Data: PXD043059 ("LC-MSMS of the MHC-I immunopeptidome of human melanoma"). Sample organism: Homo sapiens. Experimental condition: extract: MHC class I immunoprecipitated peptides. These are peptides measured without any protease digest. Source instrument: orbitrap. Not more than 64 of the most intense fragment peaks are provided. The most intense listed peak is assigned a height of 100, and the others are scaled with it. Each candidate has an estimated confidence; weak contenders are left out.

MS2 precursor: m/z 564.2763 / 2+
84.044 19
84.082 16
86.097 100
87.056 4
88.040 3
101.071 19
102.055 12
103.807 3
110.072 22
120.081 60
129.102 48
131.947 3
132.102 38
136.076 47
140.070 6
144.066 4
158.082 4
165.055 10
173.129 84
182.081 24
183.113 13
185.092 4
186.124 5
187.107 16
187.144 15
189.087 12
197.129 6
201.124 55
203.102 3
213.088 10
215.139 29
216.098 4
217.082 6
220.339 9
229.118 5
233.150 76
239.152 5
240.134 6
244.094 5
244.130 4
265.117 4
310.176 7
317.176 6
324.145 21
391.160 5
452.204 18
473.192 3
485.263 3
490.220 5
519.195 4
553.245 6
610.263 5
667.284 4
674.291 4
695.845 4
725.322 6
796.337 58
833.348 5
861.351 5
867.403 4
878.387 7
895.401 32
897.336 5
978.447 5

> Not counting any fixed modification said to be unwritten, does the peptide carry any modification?
No.

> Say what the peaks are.
84.044	Imm-E-H2O
86.097	Imm-L/I
101.071	Imm-Q
102.055	Imm-E
110.072	Imm-H
132.102	y1
173.129	VT-CO internal
183.113	VT-H2O internal
201.124	VT internal
215.139	y2-H2O
216.098	TGG internal
229.118	EV internal
233.150	y2
244.094	GGE internal
324.145	b2
452.204	b3
490.220	b9-NH3^2
553.245	b4
610.263	b5
667.284	b6
796.337	b7
867.403	a8
878.387	b8-NH3
895.401	b8
978.447	b9-H2O

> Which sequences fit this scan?
WHQTGGEVTI
Posterior probability: 0.99

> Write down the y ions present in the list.
y1 and y2.